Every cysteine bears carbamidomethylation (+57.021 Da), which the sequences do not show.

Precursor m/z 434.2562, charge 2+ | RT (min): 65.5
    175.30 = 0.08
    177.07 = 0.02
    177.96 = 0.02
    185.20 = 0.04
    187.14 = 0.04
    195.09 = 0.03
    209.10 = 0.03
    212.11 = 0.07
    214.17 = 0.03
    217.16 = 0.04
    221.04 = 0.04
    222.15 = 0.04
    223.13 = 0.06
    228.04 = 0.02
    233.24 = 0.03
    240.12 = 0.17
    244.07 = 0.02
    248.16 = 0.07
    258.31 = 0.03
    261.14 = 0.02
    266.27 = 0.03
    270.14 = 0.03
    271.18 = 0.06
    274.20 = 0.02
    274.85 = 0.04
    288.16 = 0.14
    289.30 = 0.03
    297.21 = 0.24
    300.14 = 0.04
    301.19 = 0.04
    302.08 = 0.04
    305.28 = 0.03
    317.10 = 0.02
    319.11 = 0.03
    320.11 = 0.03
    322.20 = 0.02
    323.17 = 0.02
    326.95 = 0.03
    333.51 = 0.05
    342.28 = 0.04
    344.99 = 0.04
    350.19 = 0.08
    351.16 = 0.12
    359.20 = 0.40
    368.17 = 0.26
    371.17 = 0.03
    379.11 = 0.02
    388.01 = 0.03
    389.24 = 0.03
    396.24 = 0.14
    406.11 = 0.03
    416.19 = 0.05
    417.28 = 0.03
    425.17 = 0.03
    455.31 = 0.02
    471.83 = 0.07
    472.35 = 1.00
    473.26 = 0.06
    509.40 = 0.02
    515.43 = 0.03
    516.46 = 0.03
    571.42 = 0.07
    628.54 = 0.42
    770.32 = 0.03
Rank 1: [Gln->pyro-Glu]-QQGVLALR (very high, 99%)
PTMs: cyclisation to pyroglutamate on the N-terminus; Molecular formula: C38H66N12O11; Monoisotopic mass: 866.4974 Da; Mass error: +0.5 ppm; Share of listed intensity explained: 64%; Cleavages seen: 6 of 7; Taxon: Mus musculus
Fragment matches:
- 175.30: y1+
- 288.16: y2+
- 359.20: y3+
- 472.35: y4+
- 571.42: y5+
- 628.54: y6+
- 240.12: b2+
- 297.21: b3+
- 396.24: b4+
- 509.40: b5+
- 342.28: y3-NH3+
- 223.13: b2-NH3+
- 212.11: a2+
- 368.17: a4+
- 473.26: y4+ isotope

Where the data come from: The biological source of the sample is Mus musculus. Digestion enzyme: trypsin. Acquisition: HCD on Orbitrap Eclipse. Low-resolution MS/MS; allow 0.5 m/z on fragment masses.